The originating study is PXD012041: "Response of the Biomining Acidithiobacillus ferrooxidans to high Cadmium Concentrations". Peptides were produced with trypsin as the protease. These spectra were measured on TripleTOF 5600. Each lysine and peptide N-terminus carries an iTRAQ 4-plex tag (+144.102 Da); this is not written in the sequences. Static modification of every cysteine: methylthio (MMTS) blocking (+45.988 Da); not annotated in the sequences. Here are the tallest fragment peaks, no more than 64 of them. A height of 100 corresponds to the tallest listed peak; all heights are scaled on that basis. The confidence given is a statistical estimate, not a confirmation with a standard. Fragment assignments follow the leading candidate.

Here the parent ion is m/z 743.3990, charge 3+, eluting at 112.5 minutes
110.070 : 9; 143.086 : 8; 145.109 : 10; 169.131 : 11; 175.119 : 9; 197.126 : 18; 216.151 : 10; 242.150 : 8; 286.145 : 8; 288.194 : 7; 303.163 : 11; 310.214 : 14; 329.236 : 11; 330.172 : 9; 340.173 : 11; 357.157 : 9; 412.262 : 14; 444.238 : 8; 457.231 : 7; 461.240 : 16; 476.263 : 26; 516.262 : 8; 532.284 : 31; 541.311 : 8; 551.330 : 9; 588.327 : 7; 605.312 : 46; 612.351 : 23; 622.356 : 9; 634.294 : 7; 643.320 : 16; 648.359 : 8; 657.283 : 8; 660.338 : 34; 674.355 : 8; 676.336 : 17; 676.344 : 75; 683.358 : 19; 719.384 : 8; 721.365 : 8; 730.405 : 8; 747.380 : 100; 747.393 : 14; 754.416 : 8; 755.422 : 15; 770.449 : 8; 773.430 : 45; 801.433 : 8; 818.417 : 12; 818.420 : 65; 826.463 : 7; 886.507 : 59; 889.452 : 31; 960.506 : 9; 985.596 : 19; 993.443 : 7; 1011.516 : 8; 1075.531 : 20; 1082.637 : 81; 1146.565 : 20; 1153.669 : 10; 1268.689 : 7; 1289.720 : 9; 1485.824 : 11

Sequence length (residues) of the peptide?
22 residues in total.

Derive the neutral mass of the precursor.
Take the m/z, subtract 1.00728, multiply what remains by 3, and you get 2227.175 Da.

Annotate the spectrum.
145.109 is tag ion; 175.119 is y1; 197.126 is internal PV; 242.150 is internal LQ; 310.214 is internal PVI; 329.236 is b2; 461.240 is y5; 476.263 is b3; 532.284 is y6; 541.311 is b4-CH4SO; 605.312 is b4; 612.351 is b5-CH4SO; 643.320 is y7-NH3; 660.338 is y7; 676.344 is b5; 719.384 is a6; 747.380 is b6; 754.416 is b7-CH4SO; 755.422 is y8-H2O; 773.430 is y8; 818.420 is b7; 886.507 is y9; 889.452 is b8; 960.506 is b9; 985.596 is y10; 1011.516 is b10-CH4SO; 1075.531 is b10; 1082.637 is y11; 1146.565 is b11; 1153.669 is y12; 1268.689 is y13

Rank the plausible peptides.
AIM(+15.99)EAAAAADAPVILQASAGAR
Posterior probability: 99%